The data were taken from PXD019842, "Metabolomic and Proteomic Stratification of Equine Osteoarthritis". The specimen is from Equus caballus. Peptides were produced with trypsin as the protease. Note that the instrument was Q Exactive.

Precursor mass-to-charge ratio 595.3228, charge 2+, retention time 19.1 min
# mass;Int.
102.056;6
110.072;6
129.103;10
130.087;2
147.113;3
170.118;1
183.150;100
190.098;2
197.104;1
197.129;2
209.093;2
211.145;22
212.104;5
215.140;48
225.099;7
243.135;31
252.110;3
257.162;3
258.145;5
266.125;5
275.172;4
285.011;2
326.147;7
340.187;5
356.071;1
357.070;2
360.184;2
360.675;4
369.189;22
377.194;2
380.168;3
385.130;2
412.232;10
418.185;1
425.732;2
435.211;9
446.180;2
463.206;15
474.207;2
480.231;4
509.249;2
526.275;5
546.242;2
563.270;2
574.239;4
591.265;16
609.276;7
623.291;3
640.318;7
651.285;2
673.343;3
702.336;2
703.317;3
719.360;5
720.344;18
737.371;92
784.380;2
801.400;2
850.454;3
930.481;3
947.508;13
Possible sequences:
1) IEPIPNNHQK - 0.99
Modifications: none; Formula: C52H84N16O16; Monoisotopic mass: 1188.6251 Da; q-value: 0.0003; Protein match: Immunoglobulin heavy constant mu (IGHM, A0A3Q2I9S7); Position in protein: 126-135; Protein's organism: Equus caballus; Order not shown by the fragments: I1-E2
Matched peaks: {"147.11": "y1", "275.17": "y2", "412.23": "y3", "526.28": "y4", "640.32": "y5", "737.37": "y6", "369.19": "y6++", "850.45": "y7", "425.73": "y7++", "947.51": "y8", "243.14": "b2", "340.19": "b3", "129.10": "y1-H2O", "130.09": "y1-NH3", "257.16": "y2-H2O", "258.15": "y2-NH3", "509.25": "y4-NH3", "623.29": "y5-NH3", "720.34": "y6-NH3", "360.68": "y6-NH3++", "930.48": "y8-NH3", "215.14": "a2", "183.15": "int(PI-CO)", "211.15": "int(PI)", "212.10": "int(PN)", "252.11": "int(NH)", "266.13": "int(HQ)", "326.15": "int(PNN)", "380.17": "int(NHQ)", "463.21": "int(PNNH)", "591.27": "int(PNNHQ)", "673.34": "int(PIPNNH)", "102.06": "E immonium", "110.07": "H immonium"}